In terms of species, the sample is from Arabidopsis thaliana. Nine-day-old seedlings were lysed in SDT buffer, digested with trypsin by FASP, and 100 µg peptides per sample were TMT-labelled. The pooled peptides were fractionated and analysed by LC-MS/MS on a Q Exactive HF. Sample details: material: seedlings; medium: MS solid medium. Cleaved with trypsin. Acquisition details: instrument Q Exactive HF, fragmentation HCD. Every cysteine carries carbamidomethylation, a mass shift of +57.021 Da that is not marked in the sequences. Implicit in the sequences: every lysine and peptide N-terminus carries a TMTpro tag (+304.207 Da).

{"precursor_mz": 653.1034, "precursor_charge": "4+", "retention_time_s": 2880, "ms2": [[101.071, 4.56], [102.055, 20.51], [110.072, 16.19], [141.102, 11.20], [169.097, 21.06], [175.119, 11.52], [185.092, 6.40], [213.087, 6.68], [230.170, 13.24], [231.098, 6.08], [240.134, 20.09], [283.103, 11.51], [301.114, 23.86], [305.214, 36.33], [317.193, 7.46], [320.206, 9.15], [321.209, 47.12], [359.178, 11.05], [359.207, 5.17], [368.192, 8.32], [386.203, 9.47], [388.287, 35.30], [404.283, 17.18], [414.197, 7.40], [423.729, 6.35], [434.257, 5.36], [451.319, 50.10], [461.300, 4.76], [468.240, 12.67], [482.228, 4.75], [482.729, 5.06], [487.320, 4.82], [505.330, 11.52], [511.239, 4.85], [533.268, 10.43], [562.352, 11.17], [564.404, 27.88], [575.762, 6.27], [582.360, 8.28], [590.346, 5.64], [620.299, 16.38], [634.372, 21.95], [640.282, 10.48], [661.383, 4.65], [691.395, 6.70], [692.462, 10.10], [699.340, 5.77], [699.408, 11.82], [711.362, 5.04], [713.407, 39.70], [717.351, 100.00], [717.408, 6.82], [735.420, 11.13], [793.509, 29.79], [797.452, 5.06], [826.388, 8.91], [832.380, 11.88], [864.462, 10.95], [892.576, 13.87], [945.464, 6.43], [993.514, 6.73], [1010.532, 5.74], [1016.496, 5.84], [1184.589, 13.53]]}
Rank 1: VTETEEKPAALDPSSEAAR (prob. 99%)
Modified residues: only the fixed ones
Chemical formula: C99[13C]14H187N25[15N]4O40
Calculated mass: 2608.3841 Da
Precursor mass error: +0.1 ppm
Share of listed intensity explained: 46%
Bond coverage: 15 of 18
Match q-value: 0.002
Precursor neutral mass: 2608.384 Da
Termini: one end was not made by the enzyme
Peak labels: 102.055 = immonium E | 175.119 = y1 | 240.134 = int PAA | 305.214 = cleaved tag | 317.193 = y3 | 359.178 = y7++ | 404.283 = b1 | 487.320 = b2-H2O | 505.330 = b2 | 533.268 = y5 | 620.299 = y6 | 634.372 = b3 | 691.395 = int EEK | 699.340 = y7-H2O | 713.407 = b7++ | 717.351 = y7 | 717.408 = b4-H2O | 735.420 = b4 | 797.452 = b9++ | 832.380 = y8 | 864.462 = b5 | 945.464 = y9 | 993.514 = b6 | 1016.496 = y10 | 1184.589 = y12